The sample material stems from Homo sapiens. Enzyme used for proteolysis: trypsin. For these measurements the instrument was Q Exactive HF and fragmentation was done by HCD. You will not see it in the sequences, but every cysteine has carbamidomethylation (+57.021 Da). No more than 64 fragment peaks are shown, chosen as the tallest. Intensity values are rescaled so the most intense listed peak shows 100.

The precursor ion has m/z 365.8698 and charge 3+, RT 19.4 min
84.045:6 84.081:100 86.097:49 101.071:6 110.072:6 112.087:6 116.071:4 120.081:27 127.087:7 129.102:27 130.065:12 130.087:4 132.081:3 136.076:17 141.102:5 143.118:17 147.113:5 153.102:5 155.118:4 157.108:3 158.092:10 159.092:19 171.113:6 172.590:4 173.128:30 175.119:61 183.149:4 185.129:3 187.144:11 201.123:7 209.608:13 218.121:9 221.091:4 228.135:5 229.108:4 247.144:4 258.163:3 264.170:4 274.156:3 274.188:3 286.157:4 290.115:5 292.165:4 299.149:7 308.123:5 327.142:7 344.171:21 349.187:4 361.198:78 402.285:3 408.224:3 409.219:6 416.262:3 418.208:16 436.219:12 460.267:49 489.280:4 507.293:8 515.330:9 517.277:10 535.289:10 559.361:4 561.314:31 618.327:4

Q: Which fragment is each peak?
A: 84.081 -> imm. K-17, 112.087 -> imm. R-17, 136.076 -> imm. Y, 157.108 -> y1-18, 158.092 -> y1-17, 159.092 -> imm. W, 172.590 -> y2-17(2+), 173.128 -> int. VT-28, 175.119 -> y1, 201.123 -> int. VT, 209.608 -> b4-18(2+), 221.091 -> int. YG, 264.170 -> a2, 274.156 -> b2-18, 286.157 -> int. VW, 290.115 -> int. YGS-18, 292.165 -> b2, 308.123 -> int. YGS, 344.171 -> y2-17, 349.187 -> b3, 361.198 -> y2, 408.224 -> a4, 418.208 -> b4-18, 436.219 -> b4, 460.267 -> y3, 507.293 -> a5, 517.277 -> b5-18, 535.289 -> b5, 561.314 -> y4, 618.327 -> b6-18

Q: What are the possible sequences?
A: KYGSVTVWR (prob. 0.99)